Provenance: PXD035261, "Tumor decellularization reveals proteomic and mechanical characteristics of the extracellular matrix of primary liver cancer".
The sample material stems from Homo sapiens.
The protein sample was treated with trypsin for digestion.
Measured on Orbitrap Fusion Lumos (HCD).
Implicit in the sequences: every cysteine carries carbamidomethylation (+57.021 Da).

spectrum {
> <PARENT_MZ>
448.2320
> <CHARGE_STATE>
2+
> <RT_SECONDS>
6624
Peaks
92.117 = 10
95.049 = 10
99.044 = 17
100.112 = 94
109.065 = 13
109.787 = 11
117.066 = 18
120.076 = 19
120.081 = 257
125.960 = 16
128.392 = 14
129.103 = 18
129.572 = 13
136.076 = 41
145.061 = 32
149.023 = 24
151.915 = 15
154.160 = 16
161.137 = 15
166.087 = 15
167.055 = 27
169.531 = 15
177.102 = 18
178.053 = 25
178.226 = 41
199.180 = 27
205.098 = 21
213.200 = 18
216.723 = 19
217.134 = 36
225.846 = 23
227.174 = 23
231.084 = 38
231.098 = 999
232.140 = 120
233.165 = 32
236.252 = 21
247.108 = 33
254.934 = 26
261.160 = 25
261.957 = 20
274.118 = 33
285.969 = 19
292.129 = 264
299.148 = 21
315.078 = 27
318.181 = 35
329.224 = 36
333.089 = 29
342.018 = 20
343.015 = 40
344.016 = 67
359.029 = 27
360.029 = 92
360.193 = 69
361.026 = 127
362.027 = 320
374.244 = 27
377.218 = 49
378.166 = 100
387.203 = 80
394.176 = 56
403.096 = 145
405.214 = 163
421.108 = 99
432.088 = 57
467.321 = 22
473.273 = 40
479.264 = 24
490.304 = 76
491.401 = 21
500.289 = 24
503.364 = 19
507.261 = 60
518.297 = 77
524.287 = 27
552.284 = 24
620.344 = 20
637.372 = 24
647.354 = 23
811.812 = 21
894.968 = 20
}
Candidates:
1. SGFLLFPD	95%
PTMs: none | Bonds covered: 5 of 7
Annotation:
a2	117.066
Imm-F	120.081
b2	145.061
int. GF-28	177.102
int. LL-28	199.180
int. GF	205.098
int. LL	227.174
y2	231.098
int. FL-28	233.165
int. FL	261.160
b3-18	274.118
b3	292.129
int. GFL	318.181
int. FLL	374.244
a4	377.218
y3	378.166
b4-18	387.203
b4	405.214
a5	490.304
b5-18	500.289
b5	518.297
b6-18	647.354